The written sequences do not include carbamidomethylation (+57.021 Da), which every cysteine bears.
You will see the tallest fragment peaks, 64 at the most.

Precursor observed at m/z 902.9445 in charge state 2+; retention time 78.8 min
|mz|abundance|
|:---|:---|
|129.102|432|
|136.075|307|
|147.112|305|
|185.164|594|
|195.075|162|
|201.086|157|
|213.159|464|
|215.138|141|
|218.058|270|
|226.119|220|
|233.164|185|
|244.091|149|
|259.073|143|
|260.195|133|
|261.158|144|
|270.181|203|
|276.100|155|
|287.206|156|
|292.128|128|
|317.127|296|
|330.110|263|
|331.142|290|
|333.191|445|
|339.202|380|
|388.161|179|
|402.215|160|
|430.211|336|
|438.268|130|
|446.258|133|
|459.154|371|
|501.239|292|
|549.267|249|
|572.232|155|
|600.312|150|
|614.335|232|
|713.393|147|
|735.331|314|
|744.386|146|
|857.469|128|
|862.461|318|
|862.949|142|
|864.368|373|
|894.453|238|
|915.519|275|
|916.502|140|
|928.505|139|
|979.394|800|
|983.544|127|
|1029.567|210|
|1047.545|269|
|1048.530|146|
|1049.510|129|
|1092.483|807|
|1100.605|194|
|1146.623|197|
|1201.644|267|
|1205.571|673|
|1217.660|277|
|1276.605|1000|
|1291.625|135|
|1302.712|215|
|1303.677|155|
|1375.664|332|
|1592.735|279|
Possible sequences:
  VLGCVALIDEGETDWK: 0.99
Elemental formula: C79H125N19O27S
Bond coverage: 12 of 15
Organism: Nasonia vitripennis
Observed mass: 1803.874 Da
Peak identities:
129.102	y1-H2O
147.112	y1
185.164	a2
213.159	b2
218.058	internal GC
270.181	b3
317.127	internal GCV
331.142	internal LGC
333.191	y2
388.161	internal GCVA
402.215	a4
430.211	b4
549.267	y4
600.312	b6
713.393	b7
735.331	y6
864.368	y7
979.394	y8
1092.483	y9
1205.571	y10
1276.605	y11
1375.664	y12
1592.735	y14

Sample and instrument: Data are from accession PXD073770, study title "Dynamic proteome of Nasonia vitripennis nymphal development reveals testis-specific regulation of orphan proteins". Organism: Nasonia vitripennis. Protein digestion was performed with trypsin. The instrument was Q Exactive HF.